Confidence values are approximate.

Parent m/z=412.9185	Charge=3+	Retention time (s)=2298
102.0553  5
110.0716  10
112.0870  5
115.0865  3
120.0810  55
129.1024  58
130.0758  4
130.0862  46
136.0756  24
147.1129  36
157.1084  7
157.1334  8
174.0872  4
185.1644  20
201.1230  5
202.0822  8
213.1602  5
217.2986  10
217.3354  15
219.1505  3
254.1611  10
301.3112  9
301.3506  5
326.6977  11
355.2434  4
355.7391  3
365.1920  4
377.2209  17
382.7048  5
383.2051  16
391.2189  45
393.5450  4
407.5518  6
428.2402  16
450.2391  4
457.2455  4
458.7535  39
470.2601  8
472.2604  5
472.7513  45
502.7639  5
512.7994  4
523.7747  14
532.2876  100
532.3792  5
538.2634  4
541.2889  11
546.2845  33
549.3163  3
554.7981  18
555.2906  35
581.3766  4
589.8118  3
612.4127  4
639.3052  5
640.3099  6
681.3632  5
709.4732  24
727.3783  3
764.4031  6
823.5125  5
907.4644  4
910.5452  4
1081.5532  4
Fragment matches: 147.11 is y1; 612.41 is y5; 709.47 is y6; 355.24 is y6++; 823.51 is y7; 910.55 is y8; 512.80 is y9++; 213.16 is b2; 129.10 is y1-H2O; 130.09 is y1-NH3; 185.16 is a2; 112.09 is immonium R-NH3
Candidate peptides:
#1 VLNSNPPRIVK (99%)
Mods: none | Monoisotopic mass: 1235.7350 Da | Bond coverage: 6 of 10 | Protein: Nucleoporin NDC1 (Ndc1, Q8VCB1) | Organism: Mus musculus

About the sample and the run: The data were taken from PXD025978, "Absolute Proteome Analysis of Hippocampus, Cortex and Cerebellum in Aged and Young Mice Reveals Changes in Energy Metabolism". The sample derives from Mus musculus. The sample: strain: C57BL/10J; extract: SDS lysate, MED FASP LysC and trypsin digest. Cleavage enzyme: trypsin. Mass spectrometer Q Exactive HF, fragmentation HCD.